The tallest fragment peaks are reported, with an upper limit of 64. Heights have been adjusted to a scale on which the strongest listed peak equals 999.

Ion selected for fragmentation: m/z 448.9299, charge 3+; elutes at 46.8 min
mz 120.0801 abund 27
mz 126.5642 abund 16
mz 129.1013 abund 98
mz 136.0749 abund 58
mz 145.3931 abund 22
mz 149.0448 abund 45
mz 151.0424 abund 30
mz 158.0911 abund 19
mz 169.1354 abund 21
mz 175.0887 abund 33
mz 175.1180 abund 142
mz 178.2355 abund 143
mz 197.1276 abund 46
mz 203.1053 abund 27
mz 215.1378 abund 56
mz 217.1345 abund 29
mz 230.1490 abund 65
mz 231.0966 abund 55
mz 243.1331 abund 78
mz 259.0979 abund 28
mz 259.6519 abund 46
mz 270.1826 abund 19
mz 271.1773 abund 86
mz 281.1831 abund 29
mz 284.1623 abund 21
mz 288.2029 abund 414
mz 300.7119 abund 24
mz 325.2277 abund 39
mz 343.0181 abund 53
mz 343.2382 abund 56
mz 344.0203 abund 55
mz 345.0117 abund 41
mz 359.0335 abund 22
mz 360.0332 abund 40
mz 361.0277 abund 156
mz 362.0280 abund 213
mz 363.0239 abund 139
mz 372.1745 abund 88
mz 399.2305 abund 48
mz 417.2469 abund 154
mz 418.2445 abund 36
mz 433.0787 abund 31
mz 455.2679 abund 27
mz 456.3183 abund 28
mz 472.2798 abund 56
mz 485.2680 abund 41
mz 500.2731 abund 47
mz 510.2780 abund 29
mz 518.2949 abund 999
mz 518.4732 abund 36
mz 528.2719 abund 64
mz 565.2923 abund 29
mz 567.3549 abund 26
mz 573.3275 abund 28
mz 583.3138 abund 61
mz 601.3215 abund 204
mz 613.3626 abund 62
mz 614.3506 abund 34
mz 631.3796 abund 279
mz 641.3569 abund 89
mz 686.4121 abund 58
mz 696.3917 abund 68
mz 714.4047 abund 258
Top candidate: TKIEELITELR, 0.99
Precursor mass error: +1.4 ppm
Intensity explained: 67%
Bond coverage: 9 of 10
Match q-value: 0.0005
From protein: Chaperone protein dnaK (dnaK, Q06W39)
Protein positions: 557-567
Neutral mass: 1343.768 Da
Matched peaks: 518.2949 = y4; 288.2029 = y2; 631.3796 = y5; 714.4047 = b6; 601.3215 = b5; 417.2469 = y3; 175.1180 = y1; 372.1745 = IEE internal; 271.1773 = y2-17; 243.1331 = IE internal; 696.3917 = b6-18; 230.1490 = b2; 613.3626 = y5-18; 583.3138 = b5-18; 686.4121 = a6; 215.1378 = IT internal; 343.2382 = b3; 472.2798 = b4; 231.0966 = TE internal; 399.2305 = y3-18; 500.2731 = KIEE internal; 197.1276 = IT-18 internal; 259.6519 = y4(2+); 325.2277 = b3-18; 614.3506 = y5-17; 573.3275 = a5; 203.1053 = TE-28 internal; 158.0911 = y1-17

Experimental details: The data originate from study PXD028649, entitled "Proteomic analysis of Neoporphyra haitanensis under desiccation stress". This one is from Pyropia haitanensis. Recorded for this sample: material: thalli; treatment: desiccation to 5% relative water content. Digestion was done with trypsin. Acquired on Orbitrap Fusion Lumos with HCD.